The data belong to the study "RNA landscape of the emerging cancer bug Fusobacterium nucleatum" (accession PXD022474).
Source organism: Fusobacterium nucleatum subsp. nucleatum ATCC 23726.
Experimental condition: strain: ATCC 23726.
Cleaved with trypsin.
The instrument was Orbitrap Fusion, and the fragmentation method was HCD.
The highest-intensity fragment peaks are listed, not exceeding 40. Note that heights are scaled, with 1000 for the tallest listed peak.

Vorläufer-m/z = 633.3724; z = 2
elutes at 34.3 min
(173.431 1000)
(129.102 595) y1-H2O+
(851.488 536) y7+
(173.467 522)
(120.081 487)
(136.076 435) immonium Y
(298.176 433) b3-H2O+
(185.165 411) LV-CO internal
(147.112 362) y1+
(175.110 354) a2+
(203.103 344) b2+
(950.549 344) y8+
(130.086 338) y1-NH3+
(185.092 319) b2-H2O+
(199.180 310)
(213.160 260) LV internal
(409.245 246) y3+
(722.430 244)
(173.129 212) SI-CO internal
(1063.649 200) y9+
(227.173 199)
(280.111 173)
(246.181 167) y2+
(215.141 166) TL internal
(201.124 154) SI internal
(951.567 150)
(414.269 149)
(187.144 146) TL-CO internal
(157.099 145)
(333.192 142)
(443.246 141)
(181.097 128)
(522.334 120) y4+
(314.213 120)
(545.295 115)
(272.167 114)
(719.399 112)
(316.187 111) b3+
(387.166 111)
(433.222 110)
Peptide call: TTLVESILYVK
Match probability: 0.99
Mods: none
Chemical formula: C59H100N12O18
Calculated monoisotopic mass: 1264.7279 Da
Intensity explained: 58%
Bonds covered: 7 of 10
Precursor neutral mass: 1264.730 Da